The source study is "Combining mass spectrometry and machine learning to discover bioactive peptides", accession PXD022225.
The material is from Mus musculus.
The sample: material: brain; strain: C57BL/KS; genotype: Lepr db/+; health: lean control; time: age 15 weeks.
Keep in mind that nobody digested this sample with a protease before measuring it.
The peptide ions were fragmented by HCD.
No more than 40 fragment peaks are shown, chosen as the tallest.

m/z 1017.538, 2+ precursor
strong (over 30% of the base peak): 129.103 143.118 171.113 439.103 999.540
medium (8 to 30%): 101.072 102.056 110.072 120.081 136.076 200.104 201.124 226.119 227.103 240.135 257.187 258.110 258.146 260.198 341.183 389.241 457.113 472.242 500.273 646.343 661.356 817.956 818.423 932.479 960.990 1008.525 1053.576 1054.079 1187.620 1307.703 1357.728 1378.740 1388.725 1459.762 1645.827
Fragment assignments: {"y2": 260.198, "y3": 389.241, "y6": 646.343, "y11": 1307.703, "y12": 1378.740, "y14++": 818.423, "y16++": 932.479, "b2": 171.113, "b12": 1388.725, "b13": 1459.762, "b15": 1645.827, "y4-H2O": 500.273, "a2": 143.118, "prec-H2O++": 1008.525, "int(AGE)": 258.110, "Q immonium": 101.072, "E immonium": 102.056, "Y immonium": 136.076}
Likeliest peptide: VALDQEAYTRIQAGEEKL 90%
PTMs: none; Molecular formula: C88H144N24O31; Theoretical neutral mass: 2033.0429 Da; Share of listed intensity explained: 41%; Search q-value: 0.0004; Source protein: Long-chain fatty acid transport protein 4 (Slc27a4, Q91VE0); Protein's organism: Mus musculus; Precursor neutral mass: 2033.061 Da; Order not shown by the fragments: V1-A2, L3-D4, Q5-E6, Y8-Q12, G14-E15, K17-L18